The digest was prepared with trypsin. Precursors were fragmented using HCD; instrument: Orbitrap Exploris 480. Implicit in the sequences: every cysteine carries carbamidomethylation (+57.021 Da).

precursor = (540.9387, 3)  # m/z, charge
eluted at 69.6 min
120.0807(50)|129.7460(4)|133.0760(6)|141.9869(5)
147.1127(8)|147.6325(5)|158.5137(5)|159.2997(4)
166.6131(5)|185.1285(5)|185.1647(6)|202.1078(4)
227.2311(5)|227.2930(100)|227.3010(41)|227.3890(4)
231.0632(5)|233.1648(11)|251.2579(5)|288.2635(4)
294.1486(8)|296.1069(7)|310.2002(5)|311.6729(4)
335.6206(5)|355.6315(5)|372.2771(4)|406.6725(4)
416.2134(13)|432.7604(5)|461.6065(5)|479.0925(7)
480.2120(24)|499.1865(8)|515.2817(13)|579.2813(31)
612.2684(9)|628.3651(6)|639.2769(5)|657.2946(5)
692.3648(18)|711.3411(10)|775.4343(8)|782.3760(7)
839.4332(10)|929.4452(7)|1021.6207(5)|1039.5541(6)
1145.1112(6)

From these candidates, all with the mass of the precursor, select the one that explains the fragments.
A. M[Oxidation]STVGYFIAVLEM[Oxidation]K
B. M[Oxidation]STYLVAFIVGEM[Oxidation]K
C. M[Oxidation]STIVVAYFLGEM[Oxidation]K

Candidate B, M[Oxidation]STYLVAFIVGEM[Oxidation]K.

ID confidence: almost certain, 99%
Interpreted peaks:
ion	m/z
immonium F	120.0807
y1	147.1127
y2	294.1486
y4-CH4SO	416.2134
y4	480.2120
b4	499.1865
y5-CH4SO	515.2817
y5	579.2813
b5	612.2684
y6-CH4SO	628.3651
y6	692.3648
b6	711.3411
y7-CH4SO	775.4343
b7	782.3760
y7	839.4332
b8	929.4452